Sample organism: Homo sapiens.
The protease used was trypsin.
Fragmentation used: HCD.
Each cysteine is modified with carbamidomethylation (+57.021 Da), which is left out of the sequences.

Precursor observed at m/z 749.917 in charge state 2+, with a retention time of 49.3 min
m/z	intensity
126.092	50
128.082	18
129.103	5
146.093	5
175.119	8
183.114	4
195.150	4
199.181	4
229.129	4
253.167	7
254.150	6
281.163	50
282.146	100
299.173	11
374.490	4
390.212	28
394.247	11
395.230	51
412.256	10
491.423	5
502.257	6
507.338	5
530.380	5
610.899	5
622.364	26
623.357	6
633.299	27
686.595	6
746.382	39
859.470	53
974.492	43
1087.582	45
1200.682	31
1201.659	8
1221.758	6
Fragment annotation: {"175.119": "y1", "390.212": "y4", "633.299": "y6", "746.382": "y7", "859.470": "y8", "974.492": "y9", "1087.582": "y10", "299.173": "b2", "412.256": "b3", "229.129": "y2-NH3", "281.163": "b2-H2O", "282.146": "b2-NH3", "394.247": "b3-H2O", "395.230": "b3-NH3", "507.338": "b4-H2O", "622.364": "b5-H2O"}
Proposed peptide: [Acetyl]-QKILDLLNEGSAR
Conf.: high, 98%
Next best: none
Monoisotopic mass: 1497.8151 Da
Matched intensity: 73%
Source protein: Kinesin-like protein KIF22 (KIF22, Q14807)
Protein positions: 590-602
Species: Homo sapiens
Precursor neutral mass: 1497.819 Da
Order not fixed by the main ion series: Q1-K2, N8-E9, G10-A12